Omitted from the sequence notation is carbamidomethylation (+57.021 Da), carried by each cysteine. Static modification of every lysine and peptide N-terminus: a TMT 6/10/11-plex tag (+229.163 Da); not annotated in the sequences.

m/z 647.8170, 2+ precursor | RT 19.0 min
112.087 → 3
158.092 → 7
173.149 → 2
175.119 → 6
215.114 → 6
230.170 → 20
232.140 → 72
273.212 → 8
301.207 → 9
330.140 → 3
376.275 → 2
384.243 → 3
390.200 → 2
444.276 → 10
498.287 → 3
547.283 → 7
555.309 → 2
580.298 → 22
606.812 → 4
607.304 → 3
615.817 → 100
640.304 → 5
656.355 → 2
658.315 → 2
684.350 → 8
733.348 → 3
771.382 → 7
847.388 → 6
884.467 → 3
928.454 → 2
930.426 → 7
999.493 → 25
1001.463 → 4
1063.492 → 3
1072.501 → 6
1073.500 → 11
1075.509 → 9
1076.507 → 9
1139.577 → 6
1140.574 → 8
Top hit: AM[Oxidation]NGESLDGR (firm, 99%)
PTMs: oxidation on M2; Chemical formula: C48[13C]4H88N15[15N]O20S; Calculated monoisotopic mass: 1293.6186 Da; Precursor mass error: +0.7 ppm; Matched intensity: 74%; Bond coverage: 6 of 9; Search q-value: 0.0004; Protein: RNA-binding protein 3 (Rbm3, Q925G0); Position in protein: 66-75; Organism: Rattus norvegicus; Measured neutral mass: 1293.619 Da
Annotated peaks:
Imm-R-NH3: 112.087
y1-NH3: 158.092
y1: 175.119
y2-NH3: 215.114
tag ion: 230.170
y2: 232.140
a1: 273.212
b1: 301.207
y3-NH3: 330.140
b2-CH4SO: 384.243
b3-CH4SO: 498.287
y5: 547.283
b4-CH4SO: 555.309
p-CH4SO++: 615.817
y6-H2O: 658.315
b5-CH4SO: 684.350
y7: 733.348
b6-CH4SO: 771.382
y8: 847.388
b7-CH4SO: 884.467
y9-CH4SO: 930.426
b8-CH4SO: 999.493
b8: 1063.492

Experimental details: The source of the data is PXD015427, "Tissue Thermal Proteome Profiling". Species of origin: Rattus norvegicus. Thermal proteome profiling is applied to tissues from animals dosed with the histone deacetylase inhibitor panobinostat, and to whole blood, to map proteome-wide thermal stability and organ-specific target and off-target engagement. Samples heated across a temperature range are multiplexed with TMT10 labels, so each run holds several temperature points. The proteins underwent trypsin digestion. Fragment spectra were generated by HCD and measured on Q Exactive.